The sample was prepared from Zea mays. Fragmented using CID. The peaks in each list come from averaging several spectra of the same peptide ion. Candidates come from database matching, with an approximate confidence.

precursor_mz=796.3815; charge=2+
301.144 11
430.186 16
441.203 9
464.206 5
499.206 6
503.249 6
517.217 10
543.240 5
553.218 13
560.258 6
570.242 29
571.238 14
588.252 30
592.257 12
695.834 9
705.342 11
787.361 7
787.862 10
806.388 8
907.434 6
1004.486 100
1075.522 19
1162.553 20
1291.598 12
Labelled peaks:
y4	464.206
y5 +Q	592.257
y6 +L	705.342
y7 +T	806.388
y8 +T	907.434
y9 +P	1004.486
y10 +A	1075.522
y11 +S	1162.553
y12 +E	1291.598
y13++ +V	695.834
b3 +SNV	301.144
b4 +E	430.186
b5 +S	517.217
b6 +A	588.252
b5-H2O	499.206
b6-H2O	570.242
a6	560.258
precursor-H2O++	787.361
precursor-NH3++	787.862
b6-H2O iso1	571.238
Leading candidate: SNVESAPTTLQDSSR
How sure: confident
Modifications: none
Elemental formula: C63H106N20O28
Calculated monoisotopic mass: 1590.7485 Da
Share of listed intensity explained: 91%
Cleavages seen: 10 of 14